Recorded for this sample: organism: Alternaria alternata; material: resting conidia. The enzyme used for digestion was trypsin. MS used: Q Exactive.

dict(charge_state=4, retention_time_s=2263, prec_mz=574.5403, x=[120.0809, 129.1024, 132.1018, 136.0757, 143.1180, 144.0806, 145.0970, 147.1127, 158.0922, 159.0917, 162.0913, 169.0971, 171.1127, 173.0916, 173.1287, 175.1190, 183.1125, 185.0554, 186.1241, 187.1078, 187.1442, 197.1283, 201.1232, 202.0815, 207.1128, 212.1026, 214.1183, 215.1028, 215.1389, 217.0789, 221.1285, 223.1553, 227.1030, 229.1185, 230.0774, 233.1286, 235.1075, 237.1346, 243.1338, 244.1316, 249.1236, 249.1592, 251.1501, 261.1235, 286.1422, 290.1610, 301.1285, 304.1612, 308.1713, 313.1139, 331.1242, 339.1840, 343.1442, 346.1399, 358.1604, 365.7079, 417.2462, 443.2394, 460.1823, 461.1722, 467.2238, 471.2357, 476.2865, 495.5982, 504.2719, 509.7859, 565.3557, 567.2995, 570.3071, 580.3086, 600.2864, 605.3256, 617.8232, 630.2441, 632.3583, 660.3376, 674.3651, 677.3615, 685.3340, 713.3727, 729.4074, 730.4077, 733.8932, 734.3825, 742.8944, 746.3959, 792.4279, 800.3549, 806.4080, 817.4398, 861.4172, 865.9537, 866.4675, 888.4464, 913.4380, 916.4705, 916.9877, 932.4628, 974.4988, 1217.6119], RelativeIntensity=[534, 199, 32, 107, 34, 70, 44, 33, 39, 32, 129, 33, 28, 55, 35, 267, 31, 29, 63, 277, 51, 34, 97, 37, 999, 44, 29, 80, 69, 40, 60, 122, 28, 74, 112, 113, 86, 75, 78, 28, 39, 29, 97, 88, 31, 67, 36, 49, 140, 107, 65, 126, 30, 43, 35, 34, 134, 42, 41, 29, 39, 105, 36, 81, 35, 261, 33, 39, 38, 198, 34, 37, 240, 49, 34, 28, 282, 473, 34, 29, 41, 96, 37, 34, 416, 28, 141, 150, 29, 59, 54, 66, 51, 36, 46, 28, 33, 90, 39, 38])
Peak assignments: 175.1190 -> y1 +R | 476.2865 -> y4 +TIS | 605.3256 -> y5 +E | 509.7859 -> y9^2 | 567.2995 -> y10^2 +D | 617.8232 -> y11^2 +T | 674.3651 -> y12^2 +I | 742.8944 -> y13^2 +H | 495.5982 -> y13^3 | 792.4279 -> y14^2 +V | 235.1075 -> b2 +SF | 158.0922 -> y1-NH3 | 888.4464 -> y8-NH3 | 1217.6119 -> y11-NH3 | 733.8932 -> y13-H2O^2 | 734.3825 -> y13-NH3^2 | 207.1128 -> a2 | 173.1287 -> internal LS-CO | 183.1125 -> internal LS-H2O | 187.1442 -> internal IT-CO | 197.1283 -> internal IT-H2O | 201.1232 -> internal LS | 202.0815 -> internal ND-CO | 215.1389 -> internal IT | 221.1285 -> internal TF-CO | 223.1553 -> internal HI-CO | 229.1185 -> internal DL | 230.0774 -> internal ND | 237.1346 -> internal VH | 249.1236 -> internal TF | 251.1501 -> internal HI | 313.1139 -> internal NDT-H2O | 331.1242 -> internal NDT | 467.2238 -> internal HITD | 120.0809 -> F immonium
Proposed peptides:
* SFNDTFVHITDLSGRETISR (near certain, 99%)
Mods: none | Calculated monoisotopic mass: 2294.1291 Da | Matched intensity: 52% | Bonds covered: 10 of 19 | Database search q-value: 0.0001 | Protein match: 40S ribosomal protein S14 (AA0117_g689, A0A177DVT1) | Measured neutral mass: 2294.132 Da